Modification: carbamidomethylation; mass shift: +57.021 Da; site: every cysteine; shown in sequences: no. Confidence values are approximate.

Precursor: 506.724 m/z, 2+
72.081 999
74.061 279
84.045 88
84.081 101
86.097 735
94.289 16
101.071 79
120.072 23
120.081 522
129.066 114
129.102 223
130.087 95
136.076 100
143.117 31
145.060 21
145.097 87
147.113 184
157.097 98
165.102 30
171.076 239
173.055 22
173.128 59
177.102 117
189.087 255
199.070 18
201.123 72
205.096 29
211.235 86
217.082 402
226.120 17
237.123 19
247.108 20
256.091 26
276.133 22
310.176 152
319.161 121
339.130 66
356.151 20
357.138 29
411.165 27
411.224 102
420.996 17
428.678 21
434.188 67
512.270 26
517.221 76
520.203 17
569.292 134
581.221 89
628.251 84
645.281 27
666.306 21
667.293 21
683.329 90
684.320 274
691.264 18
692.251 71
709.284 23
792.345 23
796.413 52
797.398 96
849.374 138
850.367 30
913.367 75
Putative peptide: VGFQM[Oxidation]DGDK (secure)
Modifications: oxidation on M5; Calculated monoisotopic mass: 1011.4331 Da; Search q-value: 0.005; Precursor neutral mass: 1011.433 Da; Order not shown by the fragments: G7-D8
Marked peaks:
147.113 → y_1
319.161 → y_3
434.188 → y_4
581.221 → y_5
709.284 → y_6
428.678 → y_7^2
913.367 → y_8
157.097 → b_2
130.087 → y_1-NH3
517.221 → y_5-CH4SO
645.281 → y_6-CH4SO
691.264 → y_6-H2O
692.251 → y_6-NH3
792.345 → y_7-CH4SO
849.374 → y_8-CH4SO
129.102 → a_2
72.081 → imm V
84.045 → imm Q-NH3
84.081 → imm K-NH3
101.071 → imm Q
120.081 → imm F

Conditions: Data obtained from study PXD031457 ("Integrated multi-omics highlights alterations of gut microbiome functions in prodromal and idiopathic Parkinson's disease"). Proteins were proteolysed with trypsin. Spectrometer: Q Exactive HF.